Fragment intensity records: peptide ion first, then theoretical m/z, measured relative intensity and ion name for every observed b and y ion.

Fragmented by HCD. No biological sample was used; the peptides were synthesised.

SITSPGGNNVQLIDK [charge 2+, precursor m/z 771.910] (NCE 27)
147.113 / 9 y1
201.123 / 23 b2
262.140 / 11 y2
302.171 / 14 b3
375.224 / 6 y3
389.203 / 4 b4
488.308 / 6 y4
577.812 / 100 y11(2+)
616.366 / 5 y5
621.328 / 23 y12(2+)
671.852 / 6 y13(2+)
1000.542 / 4 y9
1057.564 / 8 y10
1154.616 / 43 y11
1241.648 / 10 y12
1342.696 / 8 y13

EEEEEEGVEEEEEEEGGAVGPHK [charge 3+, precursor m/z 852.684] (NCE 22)
147.113 / 3 y1
259.092 / 75 b2
284.172 / 1 y2
333.190 / 1 y7(2+)
361.701 / 4 y8(2+)
381.224 / 5 y3
388.135 / 28 b3
426.222 / 3 y9(2+)
438.246 / 19 y4
490.743 / 3 y10(2+)
517.178 / 11 b4
537.314 / 4 y5
555.265 / 3 y11(2+)
608.352 / 1 y6
619.786 / 4 y12(2+)
646.220 / 7 b5
665.373 / 3 y7
684.307 / 7 y13(2+)
722.394 / 11 y8
748.829 / 15 y14(2+)
775.263 / 7 b6
813.350 / 59 y15(2+)
832.284 / 2 b7
851.437 / 7 y9
862.884 / 14 y16(2+)
891.395 / 100 y17(2+)
931.353 / 7 b8
955.916 / 62 y18(2+)
980.480 / 5 y10
1020.437 / 40 y19(2+)
1060.395 / 3 b9
1084.959 / 23 y20(2+)
1109.522 / 4 y11
1149.480 / 24 y21(2+)
1189.438 / 2 b10
1238.565 / 2 y12
1318.480 / 1 b11
1367.607 / 1 y13
1447.523 / 1 b12
1496.650 / 1 y14
1625.693 / 1 y15

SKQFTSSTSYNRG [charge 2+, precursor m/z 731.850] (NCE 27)
216.134 / 56 b2
344.193 / 40 b3
346.183 / 3 y3
491.261 / 15 b4
509.247 / 6 y4
592.309 / 9 b5
596.279 / 14 y5
624.286 / 10 y11(2+)
679.341 / 6 b6
688.334 / 14 y12(2+)
694.334 / 5 b12(2+)
697.326 / 17 y6
766.373 / 4 b7
784.358 / 29 y7
871.390 / 55 y8
954.453 / 4 b9
972.438 / 72 y9
1119.506 / 100 y10
1247.565 / 75 y11

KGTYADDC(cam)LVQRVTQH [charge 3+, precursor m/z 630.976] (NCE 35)
156.077 / 100 y1
186.124 / 12 b2
284.135 / 3 y2
287.171 / 4 b3
376.167 / 1 b7(2+)
384.709 / 1 y6(2+)
385.183 / 8 y3
434.243 / 2 y7(2+)
450.235 / 4 b4
456.182 / 1 b8(2+)
484.251 / 3 y4
490.785 / 1 y8(2+)
521.272 / 4 b5
570.801 / 6 y9(2+)
628.314 / 6 y10(2+)
636.299 / 7 b6
640.353 / 8 y5
685.828 / 5 y11(2+)
704.338 / 8 b12(2+)
721.346 / 9 y12(2+)
751.326 / 9 b7
753.872 / 4 b13(2+)
768.411 / 20 y6
802.878 / 6 y13(2+)
804.396 / 7 b14(2+)
853.402 / 3 y14(2+)
867.480 / 18 y7
881.912 / 8 y15(2+)
911.356 / 8 b8
980.564 / 5 y8
1024.440 / 5 b9
1123.509 / 2 b10
1140.594 / 4 y9
1255.621 / 3 y10
1370.648 / 3 y11
1441.685 / 2 y12

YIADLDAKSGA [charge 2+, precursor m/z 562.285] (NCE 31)
147.076 / 2 y2
234.108 / 3 y3
277.155 / 54 b2
331.179 / 1 y7(2+)
348.192 / 7 b3
362.203 / 28 y4
433.241 / 25 y5
463.219 / 8 b4
480.753 / 1 y10(2+)
548.267 / 23 y6
576.303 / 1 b5
661.352 / 21 y7
691.330 / 1 b6
776.378 / 26 y8
847.416 / 100 y9
960.500 / 7 y10
977.494 / 1 b9

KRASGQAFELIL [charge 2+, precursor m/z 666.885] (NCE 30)
132.102 / 2 y1
245.186 / 14 y2
285.203 / 1 b2
314.680 / 1 b6(2+)
350.198 / 3 b7(2+)
358.270 / 1 y3
423.733 / 8 b8(2+)
443.272 / 1 b4
487.313 / 1 y4
488.254 / 57 b9(2+)
500.294 / 1 b5
544.796 / 100 b10(2+)
601.338 / 30 b11(2+)
628.353 / 5 b6
634.381 / 1 y5
699.390 / 7 b7
846.458 / 5 b8
975.501 / 18 b9
1088.585 / 21 b10
1201.669 / 1 b11
1204.668 / 1 y11

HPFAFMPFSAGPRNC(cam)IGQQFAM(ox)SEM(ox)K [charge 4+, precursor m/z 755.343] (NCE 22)
147.113 / 23 y1
235.119 / 32 b2
294.148 / 15 y2
414.697 / 22 b7(2+)
423.191 / 15 y3
438.186 / 19 y7(2+)
502.215 / 23 y8(2+)
510.223 / 23 y4
594.755 / 18 y10(2+)
600.293 / 18 b5
610.957 / 17 b16(3+)
657.258 / 24 y5
672.650 / 16 b18(3+)
715.337 / 47 b19(3+)
722.353 / 19 b13(2+)
728.295 / 82 y6
731.333 / 100 b6
763.347 / 26 y20(3+)
764.359 / 56 b20(3+)
859.390 / 56 b15(2+)
875.364 / 83 y7
915.932 / 52 b16(2+)
944.443 / 71 b17(2+)
1003.422 / 39 y8
1008.472 / 55 b18(2+)
1072.501 / 27 b19(2+)

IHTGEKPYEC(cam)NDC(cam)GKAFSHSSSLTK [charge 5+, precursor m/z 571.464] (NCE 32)
147.113 / 44 y1
248.160 / 30 y2
251.150 / 100 b2
352.198 / 12 b3
361.245 / 5 y3
380.203 / 18 y7(2+)
423.719 / 9 y8(2+)
448.277 / 9 y4
470.566 / 28 y13(3+)
497.254 / 5 y9(2+)
532.772 / 20 y10(2+)
535.309 / 13 y5
600.266 / 7 y16(3+)
622.341 / 46 y6
625.330 / 21 y12(2+)
643.281 / 11 y17(3+)
705.346 / 12 y13(2+)
729.986 / 20 y19(3+)
759.400 / 8 y7
762.859 / 7 y14(2+)
819.881 / 8 y15(2+)
846.432 / 11 y8
899.896 / 9 y16(2+)
1064.537 / 7 y10
1094.475 / 7 y19(2+)